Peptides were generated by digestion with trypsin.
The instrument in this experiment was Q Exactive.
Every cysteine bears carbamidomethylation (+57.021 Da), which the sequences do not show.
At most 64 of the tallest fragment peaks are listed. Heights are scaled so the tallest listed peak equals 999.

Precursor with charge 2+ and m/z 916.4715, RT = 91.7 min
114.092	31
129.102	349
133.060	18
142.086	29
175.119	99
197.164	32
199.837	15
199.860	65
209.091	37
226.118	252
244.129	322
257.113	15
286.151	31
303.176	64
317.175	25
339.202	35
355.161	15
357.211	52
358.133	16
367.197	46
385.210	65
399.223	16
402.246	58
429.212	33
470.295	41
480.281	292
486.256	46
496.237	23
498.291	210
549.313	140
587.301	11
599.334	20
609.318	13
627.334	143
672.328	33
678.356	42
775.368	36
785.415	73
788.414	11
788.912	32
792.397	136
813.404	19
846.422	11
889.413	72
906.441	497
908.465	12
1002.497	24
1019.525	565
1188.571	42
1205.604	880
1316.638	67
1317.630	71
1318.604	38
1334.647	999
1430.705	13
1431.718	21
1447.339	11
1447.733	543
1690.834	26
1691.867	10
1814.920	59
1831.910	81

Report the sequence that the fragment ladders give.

The 2+ precursor at m/z 916.4715 corresponds to a neutral mass of 1830.928 Da.

From the C-terminus, the y series, with water plus one proton (19.018) as its origin:
y1 175.119: +156.101 = R
y2 303.176: +128.057 = Q
y3 402.246: +99.070 = V
y4 549.313: +147.067 = F
y5 678.356: +129.043 = E
y6 792.397: +114.041 = N
y7 906.441: +114.044 = N
y8 1019.525: +113.084 = L/I
y9 1205.604: +186.079 = W
y10 1334.647: +129.043 = E
y11 1447.733: +113.086 = L/I
Interval from the last y ion to the full peptide (MH+): 384.20 = a stretch of undetermined residues

b series, reading in from the N-terminus, initial value a proton (1.007):
b1 142.086: +141.079 = V with the terminal +42.01
b2 257.113: +115.027 = D
b3 385.210: +128.097 = K
b4 498.291: +113.081 = L/I
b5 627.334: +129.043 = E
b(n) 1430.705: +803.371 = a stretch of undetermined residues
Interval from the last b ion to the full peptide (MH+ less H2O): 383.22 = a stretch of undetermined residues

Peptide matched to the spectrum: [+42.0106]-VDKLEWLNNEFVQR, computed mass 1830.926 Da. Note that the steps do not separate L from I.

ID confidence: 99%
Peaks accounted for:
  175.12 y1
  303.18 y2
  402.25 y3
  549.31 y4
  678.36 y5
  792.40 y6
  906.44 y7
  1019.53 y8
  1205.60 y9
  1334.65 y10
  1447.73 y11
  788.41 y12++
  142.09 b1
  257.11 b2
  385.21 b3
  498.29 b4
  627.33 b5
  1430.71 b11
  286.15 y2-NH3
  775.37 y6-NH3
  889.41 y7-NH3
  1002.50 y8-NH3
  1188.57 y9-NH3
  1316.64 y10-H2O
  1317.63 y10-NH3
  367.20 b3-H2O
  480.28 b4-H2O
  609.32 b5-H2O
  114.09 a1
  357.21 a3
  470.30 a4
  244.13 int. DK
  358.13 int. NNE
  429.21 int. LEW
  486.26 int. DKLE
  1431.72 b11 isotope